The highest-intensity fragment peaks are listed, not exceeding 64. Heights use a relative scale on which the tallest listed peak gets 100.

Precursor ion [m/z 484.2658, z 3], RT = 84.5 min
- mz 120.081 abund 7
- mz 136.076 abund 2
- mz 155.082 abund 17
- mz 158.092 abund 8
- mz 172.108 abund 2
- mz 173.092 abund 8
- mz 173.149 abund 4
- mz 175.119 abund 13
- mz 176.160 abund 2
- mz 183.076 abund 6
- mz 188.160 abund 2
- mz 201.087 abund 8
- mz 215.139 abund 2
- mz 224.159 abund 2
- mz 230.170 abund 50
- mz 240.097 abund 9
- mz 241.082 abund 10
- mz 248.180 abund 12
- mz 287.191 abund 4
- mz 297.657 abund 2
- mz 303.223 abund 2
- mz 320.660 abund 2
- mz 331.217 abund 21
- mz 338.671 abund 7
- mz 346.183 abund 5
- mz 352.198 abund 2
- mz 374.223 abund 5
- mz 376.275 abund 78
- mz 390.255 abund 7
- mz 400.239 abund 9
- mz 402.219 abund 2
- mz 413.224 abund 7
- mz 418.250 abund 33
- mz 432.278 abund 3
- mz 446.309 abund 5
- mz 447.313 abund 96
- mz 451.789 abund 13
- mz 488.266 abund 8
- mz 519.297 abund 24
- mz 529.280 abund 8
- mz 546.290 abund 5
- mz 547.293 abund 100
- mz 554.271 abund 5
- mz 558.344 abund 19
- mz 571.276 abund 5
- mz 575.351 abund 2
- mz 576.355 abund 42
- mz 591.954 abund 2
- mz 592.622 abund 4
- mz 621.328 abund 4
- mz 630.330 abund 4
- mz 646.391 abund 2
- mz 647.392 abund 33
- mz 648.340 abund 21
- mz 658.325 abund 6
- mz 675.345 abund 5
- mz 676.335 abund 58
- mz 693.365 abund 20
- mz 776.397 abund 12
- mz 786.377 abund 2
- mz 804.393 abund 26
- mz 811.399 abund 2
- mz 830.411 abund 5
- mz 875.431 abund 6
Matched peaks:
376.275,y1
447.313,y2
224.159,y2++
576.355,y3
647.392,y4
331.217,b1
418.250,b2
547.293,b3
676.335,b4
804.393,b5
875.431,b6
558.344,y3-H2O
400.239,b2-H2O
529.280,b3-H2O
658.325,b4-H2O
786.377,b5-H2O
303.223,a1
390.255,a2
519.297,a3
648.340,a4
776.397,a5
173.092,int(AE-CO)
183.076,int(AE-H2O)
201.087,int(AE)
230.170,whole tag
Sequences that fit: {"(+229.16)-TSEEQAEAK(+229.16)": "99%"}
Formula: C55[13C]8H105N13[15N]2O23; Calculated mass: 1449.7717 Da; Precursor error: +2.7 ppm; Backbone bonds with an ion: 8 of 8; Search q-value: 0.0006; From protein: Geranylgeranyl transferase type-2 subunit alpha (RABGGTA, Q92696); Location: 9-17; Taxon: Homo sapiens; Precursor neutral mass: 1449.776 Da; Residues whose order the peaks leave open: none

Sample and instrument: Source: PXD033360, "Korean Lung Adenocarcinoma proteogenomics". Species of origin: Homo sapiens. Recorded for this sample: material: lung tissue; clinical group: never-smoker lung adenocarcinoma without EGFR or ALK alteration; extract: tryptic peptides, high-pH reversed-phase fraction, global proteome; fraction: 9. The digesting enzyme was trypsin. Data were collected with HCD fragmentation on Q Exactive.